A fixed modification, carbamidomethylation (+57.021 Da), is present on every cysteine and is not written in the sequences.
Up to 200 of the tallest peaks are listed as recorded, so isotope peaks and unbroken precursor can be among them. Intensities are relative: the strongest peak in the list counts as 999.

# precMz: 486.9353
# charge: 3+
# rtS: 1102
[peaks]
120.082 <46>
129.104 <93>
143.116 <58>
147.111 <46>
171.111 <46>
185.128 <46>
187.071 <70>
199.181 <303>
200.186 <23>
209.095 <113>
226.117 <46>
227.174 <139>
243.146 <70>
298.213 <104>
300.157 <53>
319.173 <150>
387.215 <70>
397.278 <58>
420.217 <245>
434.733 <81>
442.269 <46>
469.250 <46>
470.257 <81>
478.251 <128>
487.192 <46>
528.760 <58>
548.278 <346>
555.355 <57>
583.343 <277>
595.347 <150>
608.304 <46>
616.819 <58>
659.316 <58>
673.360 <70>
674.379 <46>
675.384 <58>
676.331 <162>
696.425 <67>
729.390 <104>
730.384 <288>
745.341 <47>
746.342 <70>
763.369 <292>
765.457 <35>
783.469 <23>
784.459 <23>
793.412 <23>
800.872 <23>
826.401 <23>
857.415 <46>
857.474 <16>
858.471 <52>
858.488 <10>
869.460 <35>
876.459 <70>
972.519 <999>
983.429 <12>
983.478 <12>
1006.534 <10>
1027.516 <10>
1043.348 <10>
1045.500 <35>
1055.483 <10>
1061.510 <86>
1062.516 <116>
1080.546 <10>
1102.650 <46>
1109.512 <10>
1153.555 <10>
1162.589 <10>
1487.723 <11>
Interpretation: LLAVGEISQQTGSR [0.99]
Calculated mass: 1457.7838 Da | Matched intensity: 48% | Backbone bonds with an ion: 10 of 13 | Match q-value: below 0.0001 | Neutral mass: 1457.784 Da | Order taken from the database: G5-E6, G12-R14
Peak assignments: 143.116 -> int AV-28, 171.111 -> int AV, 185.128 -> int LA, 187.071 -> int GE, 199.181 -> a2, 200.186 -> a2+i, 227.174 -> b2, 298.213 -> b3, 300.157 -> int GEI, 319.173 -> y3, 397.278 -> b4, 420.217 -> y4, 548.278 -> y5, 583.343 -> b6, 608.304 -> y12-17^2, 616.819 -> y12^2, 659.316 -> y6-17, 673.360 -> y13^2, 676.331 -> y6, 696.425 -> b7, 746.342 -> y7-17, 763.369 -> y7, 765.457 -> b8-18, 783.469 -> b8, 876.459 -> y8, 1045.500 -> y10-17, 1062.516 -> y10

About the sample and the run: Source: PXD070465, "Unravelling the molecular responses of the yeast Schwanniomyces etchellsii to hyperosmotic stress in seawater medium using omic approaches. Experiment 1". Sample details: organism: Schwanniomyces etchellsii; strain: CECT 11406; material: yeast cells. Proteolysis: trypsin. Measured on TripleTOF 6600+.